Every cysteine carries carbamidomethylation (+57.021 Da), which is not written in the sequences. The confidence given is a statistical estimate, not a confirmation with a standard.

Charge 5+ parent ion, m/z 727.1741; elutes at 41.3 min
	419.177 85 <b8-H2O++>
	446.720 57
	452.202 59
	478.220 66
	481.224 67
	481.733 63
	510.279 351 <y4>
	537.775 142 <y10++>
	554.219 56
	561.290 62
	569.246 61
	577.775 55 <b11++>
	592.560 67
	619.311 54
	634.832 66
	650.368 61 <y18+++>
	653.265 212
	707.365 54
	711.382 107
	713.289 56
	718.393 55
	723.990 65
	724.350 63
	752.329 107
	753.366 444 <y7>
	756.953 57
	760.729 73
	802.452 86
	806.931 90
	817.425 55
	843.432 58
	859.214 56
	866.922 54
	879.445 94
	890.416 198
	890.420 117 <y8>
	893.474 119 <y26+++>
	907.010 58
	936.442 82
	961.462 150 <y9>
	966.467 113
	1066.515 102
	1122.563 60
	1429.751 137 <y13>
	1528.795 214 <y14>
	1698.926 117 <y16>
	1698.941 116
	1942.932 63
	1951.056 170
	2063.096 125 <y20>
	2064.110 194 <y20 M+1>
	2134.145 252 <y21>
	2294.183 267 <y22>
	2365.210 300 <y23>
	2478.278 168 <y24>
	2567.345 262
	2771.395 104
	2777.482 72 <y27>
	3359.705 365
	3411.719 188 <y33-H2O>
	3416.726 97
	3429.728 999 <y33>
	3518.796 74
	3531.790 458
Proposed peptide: TTANNDHTVLSLACAGGHLAVVELLLAHGADPTHR (almost certain, 99%)
Mods: only the fixed ones
Elemental formula: C155H251N49O50S
Precursor error: +0.4 ppm
Bonds covered: 17 of 34
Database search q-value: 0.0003
From protein: Ankyrin repeat domain-containing protein 17 (Ankrd17, Q99NH0)
Measured neutral mass: 3630.834 Da

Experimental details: Taxonomy: Mus musculus. Sample conditions: material: bone marrow myeloma cells; treatment: immunoprecipitation with anti-YBX1 antibody; extract: YBX1 immunoprecipitate, in-gel trypsin digest. The protease here was trypsin. Instrument = Q Exactive HF; fragmentation = CID.